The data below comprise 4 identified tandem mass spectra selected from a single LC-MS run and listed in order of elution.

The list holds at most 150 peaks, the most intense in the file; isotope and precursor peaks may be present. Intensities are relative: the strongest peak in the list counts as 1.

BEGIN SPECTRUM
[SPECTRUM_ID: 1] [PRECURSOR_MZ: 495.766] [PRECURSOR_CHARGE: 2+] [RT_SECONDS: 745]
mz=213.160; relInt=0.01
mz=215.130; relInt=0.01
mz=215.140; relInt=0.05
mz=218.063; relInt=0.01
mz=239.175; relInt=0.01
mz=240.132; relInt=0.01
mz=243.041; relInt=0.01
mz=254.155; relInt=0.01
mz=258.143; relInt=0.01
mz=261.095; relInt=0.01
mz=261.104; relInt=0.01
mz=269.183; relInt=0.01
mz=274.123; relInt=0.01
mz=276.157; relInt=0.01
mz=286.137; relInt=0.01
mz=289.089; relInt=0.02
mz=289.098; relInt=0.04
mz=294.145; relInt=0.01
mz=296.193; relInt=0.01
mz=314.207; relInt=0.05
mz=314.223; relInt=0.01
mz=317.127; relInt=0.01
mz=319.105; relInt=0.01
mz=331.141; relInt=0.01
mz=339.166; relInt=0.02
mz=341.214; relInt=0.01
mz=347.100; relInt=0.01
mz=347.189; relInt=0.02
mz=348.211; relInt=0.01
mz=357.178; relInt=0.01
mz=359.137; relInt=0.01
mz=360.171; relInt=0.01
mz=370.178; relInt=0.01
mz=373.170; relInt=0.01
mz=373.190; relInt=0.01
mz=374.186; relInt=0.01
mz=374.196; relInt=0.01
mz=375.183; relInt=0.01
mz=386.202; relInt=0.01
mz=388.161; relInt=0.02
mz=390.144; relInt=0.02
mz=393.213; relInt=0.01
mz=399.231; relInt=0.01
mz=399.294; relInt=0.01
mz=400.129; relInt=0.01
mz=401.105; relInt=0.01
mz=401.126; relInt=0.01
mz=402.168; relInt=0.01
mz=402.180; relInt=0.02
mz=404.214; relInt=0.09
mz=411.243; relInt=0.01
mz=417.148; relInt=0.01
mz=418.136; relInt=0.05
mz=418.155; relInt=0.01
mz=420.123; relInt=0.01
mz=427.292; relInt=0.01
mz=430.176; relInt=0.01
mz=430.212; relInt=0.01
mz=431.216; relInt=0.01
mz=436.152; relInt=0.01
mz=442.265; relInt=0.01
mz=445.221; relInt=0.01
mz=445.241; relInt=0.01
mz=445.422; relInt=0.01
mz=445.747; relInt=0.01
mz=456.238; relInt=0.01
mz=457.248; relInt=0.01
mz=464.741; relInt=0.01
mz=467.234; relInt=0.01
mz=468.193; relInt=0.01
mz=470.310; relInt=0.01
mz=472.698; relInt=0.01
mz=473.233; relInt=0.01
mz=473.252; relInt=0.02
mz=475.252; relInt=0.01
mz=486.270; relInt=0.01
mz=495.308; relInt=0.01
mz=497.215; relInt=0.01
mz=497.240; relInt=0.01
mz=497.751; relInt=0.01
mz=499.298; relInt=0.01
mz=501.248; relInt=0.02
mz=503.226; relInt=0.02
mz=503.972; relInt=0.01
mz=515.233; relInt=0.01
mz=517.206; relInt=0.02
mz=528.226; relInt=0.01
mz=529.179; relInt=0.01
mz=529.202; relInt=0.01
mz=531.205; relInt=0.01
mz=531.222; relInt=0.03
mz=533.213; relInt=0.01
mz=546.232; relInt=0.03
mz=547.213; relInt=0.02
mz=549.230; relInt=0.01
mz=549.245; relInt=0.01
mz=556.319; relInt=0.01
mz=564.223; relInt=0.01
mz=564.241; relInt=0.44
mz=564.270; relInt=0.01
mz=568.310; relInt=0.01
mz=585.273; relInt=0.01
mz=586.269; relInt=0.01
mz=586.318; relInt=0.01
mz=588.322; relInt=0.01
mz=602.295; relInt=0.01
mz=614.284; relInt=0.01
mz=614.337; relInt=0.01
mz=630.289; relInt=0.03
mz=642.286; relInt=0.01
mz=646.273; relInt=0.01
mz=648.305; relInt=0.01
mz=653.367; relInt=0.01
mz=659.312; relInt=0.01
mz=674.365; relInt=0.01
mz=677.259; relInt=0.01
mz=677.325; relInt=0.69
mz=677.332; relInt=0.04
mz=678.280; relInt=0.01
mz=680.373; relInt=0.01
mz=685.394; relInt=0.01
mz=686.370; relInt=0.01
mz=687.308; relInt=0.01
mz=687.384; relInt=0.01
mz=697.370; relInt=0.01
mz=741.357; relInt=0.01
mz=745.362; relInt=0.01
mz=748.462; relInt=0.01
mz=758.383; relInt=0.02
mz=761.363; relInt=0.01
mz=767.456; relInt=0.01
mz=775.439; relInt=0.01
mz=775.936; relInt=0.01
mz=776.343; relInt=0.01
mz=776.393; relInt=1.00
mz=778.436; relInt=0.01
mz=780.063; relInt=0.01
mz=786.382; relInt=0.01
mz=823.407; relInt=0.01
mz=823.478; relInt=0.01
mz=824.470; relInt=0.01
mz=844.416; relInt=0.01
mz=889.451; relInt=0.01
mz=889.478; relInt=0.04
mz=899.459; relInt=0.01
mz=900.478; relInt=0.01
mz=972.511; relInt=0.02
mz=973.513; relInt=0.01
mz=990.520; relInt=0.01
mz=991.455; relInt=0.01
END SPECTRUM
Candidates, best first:
1. TLVIC[+57.0215]GAEK | near certain
PTMs: carbamidomethylation on C5
Bond coverage: 8 of 8
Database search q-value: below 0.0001
Precursor neutral mass: 989.517 Da
Residues whose order the peaks leave open: none
Peak annotations:
y2 276.157
y3 347.189
y4 404.214
y5 564.241
y6 677.332
y6²⁺ 339.166
y7 776.393
y8 889.478
y8²⁺ 445.241
b2 215.140
b3 314.207
b4 427.292
b8 844.416
y2-H2O 258.143
y4-H2O 386.202
y5-H2O 546.232
y5-NH3 547.213
y6-H2O 659.312
y7-H2O 758.383
b3-H2O 296.193
b7-H2O 697.370
a4 399.294
internal LV 213.160
internal IC[+57.0215] 274.123
internal C[+57.0215]GA 289.098
internal IC[+57.0215]G 331.141
internal VIC[+57.0215] 373.190
internal IC[+57.0215]GA 402.180
internal C[+57.0215]GAE 418.136
internal VIC[+57.0215]G 430.212

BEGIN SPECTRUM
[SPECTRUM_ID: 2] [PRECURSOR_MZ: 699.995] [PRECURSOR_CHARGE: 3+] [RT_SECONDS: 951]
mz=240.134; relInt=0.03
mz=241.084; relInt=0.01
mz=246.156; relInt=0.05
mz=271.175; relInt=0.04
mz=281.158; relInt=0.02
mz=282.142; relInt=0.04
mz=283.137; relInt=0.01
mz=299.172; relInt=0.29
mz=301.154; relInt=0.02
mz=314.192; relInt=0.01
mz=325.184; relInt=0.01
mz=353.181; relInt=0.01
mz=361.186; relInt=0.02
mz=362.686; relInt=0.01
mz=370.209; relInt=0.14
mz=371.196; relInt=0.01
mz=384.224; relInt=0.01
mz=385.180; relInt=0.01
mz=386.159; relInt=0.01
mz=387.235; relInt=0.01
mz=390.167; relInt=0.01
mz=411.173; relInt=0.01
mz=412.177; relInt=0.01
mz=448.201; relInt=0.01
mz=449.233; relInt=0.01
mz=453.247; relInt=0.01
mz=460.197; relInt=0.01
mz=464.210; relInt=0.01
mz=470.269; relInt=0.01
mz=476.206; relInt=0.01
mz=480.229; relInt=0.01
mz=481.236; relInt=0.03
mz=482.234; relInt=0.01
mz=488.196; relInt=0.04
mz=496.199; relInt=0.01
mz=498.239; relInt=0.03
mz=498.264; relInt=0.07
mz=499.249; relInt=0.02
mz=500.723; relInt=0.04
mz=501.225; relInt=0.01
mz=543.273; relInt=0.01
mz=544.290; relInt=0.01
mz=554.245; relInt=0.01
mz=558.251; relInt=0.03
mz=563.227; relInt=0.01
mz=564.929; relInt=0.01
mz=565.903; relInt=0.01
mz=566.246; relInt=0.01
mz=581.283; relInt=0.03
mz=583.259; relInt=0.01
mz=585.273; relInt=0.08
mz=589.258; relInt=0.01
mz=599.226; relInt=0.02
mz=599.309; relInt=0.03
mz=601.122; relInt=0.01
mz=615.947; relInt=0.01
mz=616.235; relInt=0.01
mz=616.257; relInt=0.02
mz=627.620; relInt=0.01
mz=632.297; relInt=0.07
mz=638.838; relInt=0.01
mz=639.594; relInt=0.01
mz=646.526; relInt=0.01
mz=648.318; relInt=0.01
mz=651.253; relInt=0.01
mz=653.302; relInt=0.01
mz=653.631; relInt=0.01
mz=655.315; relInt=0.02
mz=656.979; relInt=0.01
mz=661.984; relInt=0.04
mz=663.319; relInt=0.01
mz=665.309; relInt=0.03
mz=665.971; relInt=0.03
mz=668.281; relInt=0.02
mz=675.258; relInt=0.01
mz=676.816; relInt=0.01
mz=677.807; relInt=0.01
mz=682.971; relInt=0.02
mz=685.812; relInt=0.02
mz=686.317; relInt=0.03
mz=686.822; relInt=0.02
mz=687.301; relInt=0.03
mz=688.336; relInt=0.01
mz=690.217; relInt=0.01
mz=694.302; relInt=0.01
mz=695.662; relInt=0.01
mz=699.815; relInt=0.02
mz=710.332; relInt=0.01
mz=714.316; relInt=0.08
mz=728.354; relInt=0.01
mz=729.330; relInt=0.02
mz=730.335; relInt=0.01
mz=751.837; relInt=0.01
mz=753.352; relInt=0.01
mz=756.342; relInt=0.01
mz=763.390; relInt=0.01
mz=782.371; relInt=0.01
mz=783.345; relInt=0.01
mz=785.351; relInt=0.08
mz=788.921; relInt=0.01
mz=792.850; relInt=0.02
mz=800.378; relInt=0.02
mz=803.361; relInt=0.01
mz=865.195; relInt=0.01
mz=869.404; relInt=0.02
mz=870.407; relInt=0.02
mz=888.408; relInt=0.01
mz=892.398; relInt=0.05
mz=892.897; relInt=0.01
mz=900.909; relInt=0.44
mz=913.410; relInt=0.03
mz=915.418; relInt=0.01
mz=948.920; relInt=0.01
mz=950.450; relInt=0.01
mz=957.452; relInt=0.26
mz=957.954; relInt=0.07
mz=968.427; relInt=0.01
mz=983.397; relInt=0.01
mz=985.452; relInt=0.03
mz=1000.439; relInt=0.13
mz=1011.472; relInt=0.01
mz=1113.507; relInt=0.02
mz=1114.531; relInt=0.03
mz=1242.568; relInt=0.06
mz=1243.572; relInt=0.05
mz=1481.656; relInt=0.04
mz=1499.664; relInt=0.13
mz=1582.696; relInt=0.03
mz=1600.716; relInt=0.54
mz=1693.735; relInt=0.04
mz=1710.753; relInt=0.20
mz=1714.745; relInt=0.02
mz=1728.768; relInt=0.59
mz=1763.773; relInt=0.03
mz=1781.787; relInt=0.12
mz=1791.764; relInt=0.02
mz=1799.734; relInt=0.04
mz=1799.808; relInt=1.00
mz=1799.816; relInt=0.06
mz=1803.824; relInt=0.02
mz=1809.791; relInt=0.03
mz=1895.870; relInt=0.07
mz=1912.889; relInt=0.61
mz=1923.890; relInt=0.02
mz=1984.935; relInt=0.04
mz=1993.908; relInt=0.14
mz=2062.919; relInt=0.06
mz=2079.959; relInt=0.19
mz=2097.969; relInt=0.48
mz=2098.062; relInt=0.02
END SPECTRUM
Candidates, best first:
1. NALAQTEQEISQAESHDAR | near certain
PTMs: none
Bond coverage: 18 of 18
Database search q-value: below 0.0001
Precursor neutral mass: 2096.963 Da
Residues whose order the peaks leave open: none
Peak annotations:
y2 246.156
y3 361.186
y4 498.239
y5 585.273
y6 714.316
y7 785.351
y8 913.410
y9 1000.439
y9²⁺ 500.723
y10 1113.507
y11 1242.568
y12²⁺ 685.812
y13 1499.664
y15 1728.768
y16 1799.816
y17 1912.889
y18³⁺ 661.984
b3 299.172
b4 370.209
b5 498.264
b6 599.309
b7 728.354
b9 985.452
b15 1600.716
b16²⁺ 869.404
b18 1923.890
y4-H2O 480.229
y8-H2O²⁺ 448.201
y9-NH3 983.397
y12-H2O²⁺ 676.816
y13-H2O 1481.656
y14-H2O 1582.696
y15-H2O 1710.753
y16-H2O 1781.787
y17-NH3 1895.870
b3-H2O 281.158
b3-NH3 282.142
b4-NH3 353.181
b5-NH3 481.236
b7-H2O 710.332
b9-NH3 968.427
a3 271.175
a5 470.269
precursor 2097.969
internal ALAQ 384.224
internal TEQE 488.196
y9²⁺ 13C 501.225
y12²⁺ 13C 686.317
y12²⁺ 13C2 686.822
y11 13C 1243.572

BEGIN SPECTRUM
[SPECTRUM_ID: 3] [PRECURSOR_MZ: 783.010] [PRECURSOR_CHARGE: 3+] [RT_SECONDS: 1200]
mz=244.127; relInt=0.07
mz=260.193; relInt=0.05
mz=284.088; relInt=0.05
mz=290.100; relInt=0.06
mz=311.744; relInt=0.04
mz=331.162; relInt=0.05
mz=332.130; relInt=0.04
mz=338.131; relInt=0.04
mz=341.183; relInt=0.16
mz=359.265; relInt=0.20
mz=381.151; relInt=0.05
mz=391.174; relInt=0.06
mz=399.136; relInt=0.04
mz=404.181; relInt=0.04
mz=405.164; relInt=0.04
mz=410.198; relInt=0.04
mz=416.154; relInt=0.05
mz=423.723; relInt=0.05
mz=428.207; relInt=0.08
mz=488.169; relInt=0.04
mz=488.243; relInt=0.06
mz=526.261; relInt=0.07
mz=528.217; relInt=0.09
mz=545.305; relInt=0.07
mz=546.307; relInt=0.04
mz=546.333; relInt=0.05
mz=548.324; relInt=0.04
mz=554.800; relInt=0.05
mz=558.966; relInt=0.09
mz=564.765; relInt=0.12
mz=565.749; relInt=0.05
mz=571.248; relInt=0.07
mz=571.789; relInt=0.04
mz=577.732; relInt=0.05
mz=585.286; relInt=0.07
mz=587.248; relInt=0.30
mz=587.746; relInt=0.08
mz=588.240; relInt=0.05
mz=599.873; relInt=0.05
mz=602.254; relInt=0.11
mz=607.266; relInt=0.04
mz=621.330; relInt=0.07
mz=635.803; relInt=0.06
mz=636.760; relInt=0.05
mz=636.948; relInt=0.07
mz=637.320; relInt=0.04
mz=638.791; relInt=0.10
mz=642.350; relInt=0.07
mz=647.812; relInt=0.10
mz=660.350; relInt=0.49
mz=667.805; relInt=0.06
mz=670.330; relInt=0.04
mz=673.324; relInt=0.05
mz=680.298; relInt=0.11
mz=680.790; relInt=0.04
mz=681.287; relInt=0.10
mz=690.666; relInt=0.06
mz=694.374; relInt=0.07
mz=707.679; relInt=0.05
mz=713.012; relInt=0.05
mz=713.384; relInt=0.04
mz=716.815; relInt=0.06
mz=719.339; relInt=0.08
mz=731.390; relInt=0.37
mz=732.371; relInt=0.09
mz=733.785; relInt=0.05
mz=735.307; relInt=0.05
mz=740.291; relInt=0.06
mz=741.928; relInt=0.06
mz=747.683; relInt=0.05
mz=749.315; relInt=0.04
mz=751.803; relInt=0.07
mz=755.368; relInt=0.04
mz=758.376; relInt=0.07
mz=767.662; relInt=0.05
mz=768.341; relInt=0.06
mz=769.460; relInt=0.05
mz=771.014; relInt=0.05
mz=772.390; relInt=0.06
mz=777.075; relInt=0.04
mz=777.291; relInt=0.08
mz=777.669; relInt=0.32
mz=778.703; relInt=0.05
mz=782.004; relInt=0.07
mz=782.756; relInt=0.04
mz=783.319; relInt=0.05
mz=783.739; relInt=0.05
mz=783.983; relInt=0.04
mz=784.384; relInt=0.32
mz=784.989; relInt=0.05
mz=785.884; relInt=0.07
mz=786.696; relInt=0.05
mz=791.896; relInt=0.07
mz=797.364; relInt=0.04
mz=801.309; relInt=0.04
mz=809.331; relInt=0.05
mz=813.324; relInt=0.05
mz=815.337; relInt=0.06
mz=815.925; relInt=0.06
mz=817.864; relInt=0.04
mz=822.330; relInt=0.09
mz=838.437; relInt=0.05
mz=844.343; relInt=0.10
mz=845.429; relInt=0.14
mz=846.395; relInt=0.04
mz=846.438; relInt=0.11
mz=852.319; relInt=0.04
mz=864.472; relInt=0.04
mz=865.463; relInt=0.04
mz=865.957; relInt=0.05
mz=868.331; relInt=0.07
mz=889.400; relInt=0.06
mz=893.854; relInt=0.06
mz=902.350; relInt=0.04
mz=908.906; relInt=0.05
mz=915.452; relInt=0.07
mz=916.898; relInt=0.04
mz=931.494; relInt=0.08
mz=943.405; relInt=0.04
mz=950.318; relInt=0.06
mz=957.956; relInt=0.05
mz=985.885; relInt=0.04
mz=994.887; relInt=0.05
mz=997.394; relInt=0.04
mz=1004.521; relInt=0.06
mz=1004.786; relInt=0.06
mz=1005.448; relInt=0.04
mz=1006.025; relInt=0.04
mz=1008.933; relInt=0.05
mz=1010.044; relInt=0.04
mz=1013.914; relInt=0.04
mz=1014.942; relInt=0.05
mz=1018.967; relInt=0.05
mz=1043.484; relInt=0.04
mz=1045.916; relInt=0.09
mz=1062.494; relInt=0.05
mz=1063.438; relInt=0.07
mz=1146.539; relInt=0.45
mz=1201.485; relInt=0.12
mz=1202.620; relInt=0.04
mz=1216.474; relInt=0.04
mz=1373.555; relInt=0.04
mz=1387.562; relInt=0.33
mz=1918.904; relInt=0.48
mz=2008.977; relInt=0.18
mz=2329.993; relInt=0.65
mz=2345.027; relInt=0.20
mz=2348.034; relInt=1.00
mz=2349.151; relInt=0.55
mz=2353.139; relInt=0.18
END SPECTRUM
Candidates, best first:
1. VENEHDWSGFWDNADGEVLK | very likely
PTMs: none
Bond coverage: 9 of 19
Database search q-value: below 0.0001
Precursor neutral mass: 2346.008 Da
Residues whose order the peaks leave open: V1-W7, G9-F10, D15-E17, L19-K20
Peak annotations:
y2 260.193
y3 359.265
y6 660.350
y7 731.390
y8 845.429
y10 1146.539
y13²⁺ 719.339
b8 997.394
b10 1201.485
b11 1387.562
b12²⁺ 751.803
b14²⁺ 844.343
b17²⁺ 994.887
y6-H2O 642.350
y7-H2O 713.384
y10-H2O²⁺ 564.765
y11-NH3²⁺ 638.791
b17-H2O²⁺ 985.885
internal NEH 381.151
internal GFW 391.174
internal WDN 416.154
y8 13C 846.438

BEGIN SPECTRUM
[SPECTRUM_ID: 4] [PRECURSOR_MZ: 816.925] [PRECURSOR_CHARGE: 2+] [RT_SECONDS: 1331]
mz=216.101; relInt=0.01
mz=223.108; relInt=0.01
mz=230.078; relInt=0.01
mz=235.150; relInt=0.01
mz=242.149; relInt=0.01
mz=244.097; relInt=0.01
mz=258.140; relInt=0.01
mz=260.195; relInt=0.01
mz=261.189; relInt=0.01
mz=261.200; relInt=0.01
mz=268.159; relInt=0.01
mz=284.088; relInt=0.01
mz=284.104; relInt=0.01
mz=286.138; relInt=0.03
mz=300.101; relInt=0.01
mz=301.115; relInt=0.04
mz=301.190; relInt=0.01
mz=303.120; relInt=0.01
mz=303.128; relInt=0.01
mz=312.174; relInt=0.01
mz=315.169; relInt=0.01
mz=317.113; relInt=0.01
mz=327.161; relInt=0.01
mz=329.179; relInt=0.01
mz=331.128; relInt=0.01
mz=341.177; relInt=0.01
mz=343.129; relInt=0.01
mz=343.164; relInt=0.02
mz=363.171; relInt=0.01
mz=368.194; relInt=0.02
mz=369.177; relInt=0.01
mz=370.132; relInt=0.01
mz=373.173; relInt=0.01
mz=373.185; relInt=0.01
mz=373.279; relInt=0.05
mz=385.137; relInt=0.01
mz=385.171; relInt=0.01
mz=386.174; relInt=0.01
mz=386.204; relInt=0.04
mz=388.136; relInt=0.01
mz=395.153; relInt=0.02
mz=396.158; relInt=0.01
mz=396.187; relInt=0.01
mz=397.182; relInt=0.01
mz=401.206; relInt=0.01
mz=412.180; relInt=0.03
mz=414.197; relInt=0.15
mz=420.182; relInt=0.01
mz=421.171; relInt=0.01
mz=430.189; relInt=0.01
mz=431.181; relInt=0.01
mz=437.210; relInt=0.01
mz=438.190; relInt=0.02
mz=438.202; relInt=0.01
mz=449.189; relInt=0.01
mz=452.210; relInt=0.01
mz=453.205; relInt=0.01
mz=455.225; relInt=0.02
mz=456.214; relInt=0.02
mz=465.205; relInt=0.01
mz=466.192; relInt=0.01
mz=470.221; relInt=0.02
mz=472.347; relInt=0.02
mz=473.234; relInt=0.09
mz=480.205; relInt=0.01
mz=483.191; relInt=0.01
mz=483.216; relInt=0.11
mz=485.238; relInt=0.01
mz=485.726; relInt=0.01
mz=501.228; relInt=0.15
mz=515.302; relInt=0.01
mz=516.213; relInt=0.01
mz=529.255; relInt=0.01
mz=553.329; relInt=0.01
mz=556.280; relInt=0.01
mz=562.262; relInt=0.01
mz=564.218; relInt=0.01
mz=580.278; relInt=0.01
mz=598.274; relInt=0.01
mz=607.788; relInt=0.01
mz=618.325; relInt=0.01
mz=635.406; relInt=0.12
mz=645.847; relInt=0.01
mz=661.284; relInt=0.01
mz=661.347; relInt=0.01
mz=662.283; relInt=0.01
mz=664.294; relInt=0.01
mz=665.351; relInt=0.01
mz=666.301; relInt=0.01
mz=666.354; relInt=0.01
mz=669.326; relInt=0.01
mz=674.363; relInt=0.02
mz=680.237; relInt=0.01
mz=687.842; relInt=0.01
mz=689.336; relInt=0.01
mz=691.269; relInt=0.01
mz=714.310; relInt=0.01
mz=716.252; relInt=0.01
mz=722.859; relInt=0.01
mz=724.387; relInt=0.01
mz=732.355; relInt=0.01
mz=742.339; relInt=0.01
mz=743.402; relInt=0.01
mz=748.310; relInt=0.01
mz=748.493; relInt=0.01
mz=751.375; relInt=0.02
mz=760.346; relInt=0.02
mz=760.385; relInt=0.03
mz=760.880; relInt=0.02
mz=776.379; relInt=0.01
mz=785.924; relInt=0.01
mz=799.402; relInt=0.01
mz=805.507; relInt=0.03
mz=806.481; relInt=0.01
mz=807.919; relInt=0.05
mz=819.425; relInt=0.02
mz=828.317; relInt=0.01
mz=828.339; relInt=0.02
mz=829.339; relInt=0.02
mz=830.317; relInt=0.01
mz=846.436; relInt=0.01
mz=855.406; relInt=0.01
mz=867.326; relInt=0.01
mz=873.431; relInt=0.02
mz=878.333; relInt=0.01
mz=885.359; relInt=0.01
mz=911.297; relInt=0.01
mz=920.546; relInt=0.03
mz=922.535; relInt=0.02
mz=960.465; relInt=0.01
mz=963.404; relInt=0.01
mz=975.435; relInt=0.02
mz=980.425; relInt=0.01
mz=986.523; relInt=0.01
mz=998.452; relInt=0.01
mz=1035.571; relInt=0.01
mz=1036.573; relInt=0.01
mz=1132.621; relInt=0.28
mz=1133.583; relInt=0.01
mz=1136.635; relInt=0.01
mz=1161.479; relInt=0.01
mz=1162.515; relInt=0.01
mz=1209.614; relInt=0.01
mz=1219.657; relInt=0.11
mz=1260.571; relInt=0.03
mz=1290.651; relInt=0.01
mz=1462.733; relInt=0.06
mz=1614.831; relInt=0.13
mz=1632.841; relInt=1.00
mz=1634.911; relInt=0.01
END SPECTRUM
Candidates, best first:
1. LGDGASPDDGIYVLLK | near certain
PTMs: none
Bond coverage: 14 of 15
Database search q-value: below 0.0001
Precursor neutral mass: 1631.835 Da
Residues whose order the peaks leave open: L15-K16
Peak annotations:
y2 260.195
y3 373.279
y4 472.347
y5 635.406
y6 748.493
y7 805.507
y8 920.546
y9 1035.571
y10 1132.621
y11 1219.657
y12²⁺ 645.847
y13²⁺ 674.363
y14 1462.733
y15²⁺ 760.385
b3 286.138
b4 343.164
b5 414.197
b6 501.228
b7 598.274
b9 828.339
b10 885.359
b11 998.452
b13 1260.571
y13-H2O²⁺ 665.351
y14-H2O²⁺ 722.859
y15-H2O²⁺ 751.375
b5-H2O 396.187
b6-H2O 483.216
b7-H2O 580.278
b11-H2O 980.425
a3 258.140
a5 386.204
a6 473.234
precursor-H2O²⁺ 807.919
precursor 1632.841
internal GDG 230.078
internal GDGA 301.115
internal PDDG 385.137
internal PDDGIY 661.284
y2 13C 261.200
y15²⁺ 13C 760.880
b9 13C 829.339
y9 13C 1036.573

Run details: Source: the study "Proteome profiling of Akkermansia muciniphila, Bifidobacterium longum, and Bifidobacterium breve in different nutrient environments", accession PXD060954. The biological material was derived from Akkermansia muciniphila ATCC BAA-835. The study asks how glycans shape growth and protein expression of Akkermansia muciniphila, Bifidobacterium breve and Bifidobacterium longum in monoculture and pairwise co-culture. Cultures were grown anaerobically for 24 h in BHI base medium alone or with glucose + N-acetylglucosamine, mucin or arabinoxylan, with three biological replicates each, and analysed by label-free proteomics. Sample conditions: strain: ATCC BAA-835; treatment: monoculture; medium: BHI base medium; material: cell pellet; time: 24 h. The sample was digested using trypsin. For these measurements the instrument was timsTOF Pro.